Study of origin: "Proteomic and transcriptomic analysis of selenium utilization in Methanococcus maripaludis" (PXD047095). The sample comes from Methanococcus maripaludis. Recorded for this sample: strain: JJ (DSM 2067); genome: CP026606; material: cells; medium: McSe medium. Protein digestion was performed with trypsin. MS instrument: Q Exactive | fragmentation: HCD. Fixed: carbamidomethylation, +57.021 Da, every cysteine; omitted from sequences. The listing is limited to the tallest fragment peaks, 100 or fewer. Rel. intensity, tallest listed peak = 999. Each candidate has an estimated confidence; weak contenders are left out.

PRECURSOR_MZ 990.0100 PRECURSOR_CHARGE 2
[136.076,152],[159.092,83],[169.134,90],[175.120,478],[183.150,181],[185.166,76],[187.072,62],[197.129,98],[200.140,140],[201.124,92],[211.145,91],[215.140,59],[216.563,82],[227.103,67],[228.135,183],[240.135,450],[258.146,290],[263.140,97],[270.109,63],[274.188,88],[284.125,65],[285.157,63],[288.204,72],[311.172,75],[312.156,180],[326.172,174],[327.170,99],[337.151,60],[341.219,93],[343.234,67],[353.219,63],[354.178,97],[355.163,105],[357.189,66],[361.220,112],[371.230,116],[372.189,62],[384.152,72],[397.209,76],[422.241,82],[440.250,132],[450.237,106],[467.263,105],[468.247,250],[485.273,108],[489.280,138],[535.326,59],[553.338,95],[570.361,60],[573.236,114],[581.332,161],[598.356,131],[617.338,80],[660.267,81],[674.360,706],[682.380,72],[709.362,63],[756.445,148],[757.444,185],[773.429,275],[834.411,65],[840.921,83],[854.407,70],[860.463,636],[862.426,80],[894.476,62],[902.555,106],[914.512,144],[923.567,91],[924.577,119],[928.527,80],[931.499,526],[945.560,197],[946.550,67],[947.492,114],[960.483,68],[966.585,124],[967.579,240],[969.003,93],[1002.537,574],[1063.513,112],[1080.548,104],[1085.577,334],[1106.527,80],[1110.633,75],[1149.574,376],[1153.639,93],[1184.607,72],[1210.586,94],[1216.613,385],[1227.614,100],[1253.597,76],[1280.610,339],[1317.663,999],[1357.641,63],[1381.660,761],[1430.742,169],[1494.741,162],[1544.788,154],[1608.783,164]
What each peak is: 175.120: y1, 274.188: y2, 361.220: y3, 489.280: y4, 617.338: y5, 674.360: y6, 773.429: y7, 860.463: y8, 931.499: y9, 1002.537: y10, 1149.574: y11, 1280.610: y12, 1381.660: y13, 1494.741: y14, 1608.783: y15, 258.146: b3, 371.230: b4, 485.273: b5, 598.356: b6, 1085.577: y11-CH4SO, 1216.613: y12-CH4SO, 1317.663: y13-CH4SO, 1430.742: y14-CH4SO, 1544.788: y15-CH4SO, 240.135: b3-H2O, 353.219: b4-H2O, 467.263: b5-H2O, 468.247: b5-NH3, 581.332: b6-NH3, 682.380: b7-NH3, 343.234: a4, 570.361: a6, 197.129: int. IT-H2O, 200.140: int. LN-CO, 201.124: int. SL, 215.140: int. IT, 228.135: int. LN, 285.157: int. VGQ, 341.219: int. LLN, 372.189: int. SVGQ
Peptide call: GSLLNITMM[+15.9949]AASVGQQSVR
How sure: high
Mods: oxidation on M9
Formula: C81H143N25O28S2
Bond coverage: 16 of 18
Residues whose order the peaks leave open: G1-L3